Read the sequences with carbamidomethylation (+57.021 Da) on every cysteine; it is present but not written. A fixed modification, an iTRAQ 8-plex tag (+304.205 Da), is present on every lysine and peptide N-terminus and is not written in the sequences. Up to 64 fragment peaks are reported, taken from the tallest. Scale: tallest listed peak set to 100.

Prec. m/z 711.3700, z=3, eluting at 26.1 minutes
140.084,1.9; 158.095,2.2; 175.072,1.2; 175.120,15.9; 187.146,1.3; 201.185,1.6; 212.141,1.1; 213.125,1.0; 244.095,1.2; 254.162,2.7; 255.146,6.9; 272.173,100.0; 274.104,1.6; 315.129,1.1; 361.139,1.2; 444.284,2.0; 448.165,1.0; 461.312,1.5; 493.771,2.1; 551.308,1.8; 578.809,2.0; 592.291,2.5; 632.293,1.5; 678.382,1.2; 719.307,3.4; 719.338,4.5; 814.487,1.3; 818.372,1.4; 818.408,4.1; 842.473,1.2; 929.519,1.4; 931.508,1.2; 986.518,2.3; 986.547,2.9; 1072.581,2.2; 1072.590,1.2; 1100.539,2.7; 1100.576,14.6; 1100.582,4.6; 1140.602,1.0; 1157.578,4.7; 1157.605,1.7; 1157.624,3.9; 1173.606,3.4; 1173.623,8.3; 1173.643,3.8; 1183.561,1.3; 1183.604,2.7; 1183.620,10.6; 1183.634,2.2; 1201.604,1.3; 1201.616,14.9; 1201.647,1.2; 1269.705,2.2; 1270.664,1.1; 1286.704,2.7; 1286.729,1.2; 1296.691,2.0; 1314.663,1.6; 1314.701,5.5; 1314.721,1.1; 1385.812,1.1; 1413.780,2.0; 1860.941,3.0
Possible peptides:
  RFSFSGNTLVSSSADPR | 0.99
Modified residues: only the fixed ones
Elemental formula: C85[13C]7H146N27[15N]O30
Monoisotopic mass: 2131.0965 Da
Mass error: -3.9 ppm
Organism: Felis catus
Order not fixed by the main ion series: F2-F4, S12-D15
Matched peaks:
140.084,1.9 = ?; 158.095,2.2 = y1-NH3; 175.072,1.2 = internal SS; 175.120,15.9 = y1; 187.146,1.3 = ?; 201.185,1.6 = ?; 212.141,1.1 = ?; 213.125,1.0 = ?; 244.095,1.2 = ?; 254.162,2.7 = y2-H2O; 255.146,6.9 = y2-NH3; 272.173,100.0 = y2; 274.104,1.6 = internal SAD; 315.129,1.1 = ?; 361.139,1.2 = ?; 444.284,2.0 = ?; 448.165,1.0 = ?; 461.312,1.5 = b1; 493.771,2.1 = b6++; 551.308,1.8 = ?; 578.809,2.0 = ?; 592.291,2.5 = ?; 632.293,1.5 = y6; 678.382,1.2 = b3-NH3; 719.307,3.4 = ?; 719.338,4.5 = y7; 814.487,1.3 = a4; 818.372,1.4 = ?; 818.408,4.1 = y8; 842.473,1.2 = b4; 929.519,1.4 = b5; 931.508,1.2 = ?; 986.518,2.3 = ?; 986.547,2.9 = b6; 1072.581,2.2 = a7; 1072.590,1.2 = ?; 1100.539,2.7 = ?; 1100.576,14.6 = ?; 1100.582,4.6 = b7; 1140.602,1.0 = ?; 1157.578,4.7 = ?; 1157.605,1.7 = ?; 1157.624,3.9 = ?; 1173.606,3.4 = ?; 1173.623,8.3 = ?; 1173.643,3.8 = ?; 1183.561,1.3 = ?; 1183.604,2.7 = ?; 1183.620,10.6 = b8-H2O; 1183.634,2.2 = ?; 1201.604,1.3 = ?; 1201.616,14.9 = b8; 1201.647,1.2 = ?; 1269.705,2.2 = ?; 1270.664,1.1 = ?; 1286.704,2.7 = ?; 1286.729,1.2 = ?; 1296.691,2.0 = b9-H2O; 1314.663,1.6 = ?; 1314.701,5.5 = b9; 1314.721,1.1 = ?; 1385.812,1.1 = ?; 1413.780,2.0 = b10; 1860.941,3.0 = b15

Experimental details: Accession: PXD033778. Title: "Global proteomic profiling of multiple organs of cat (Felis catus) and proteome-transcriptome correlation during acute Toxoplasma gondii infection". This sample is of Felis catus origin. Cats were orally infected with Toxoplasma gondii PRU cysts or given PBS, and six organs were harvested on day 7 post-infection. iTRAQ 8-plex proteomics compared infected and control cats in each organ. Sample conditions: time: 7 days post-infection. Digestion was done with trypsin. Data were collected on TripleTOF 5600.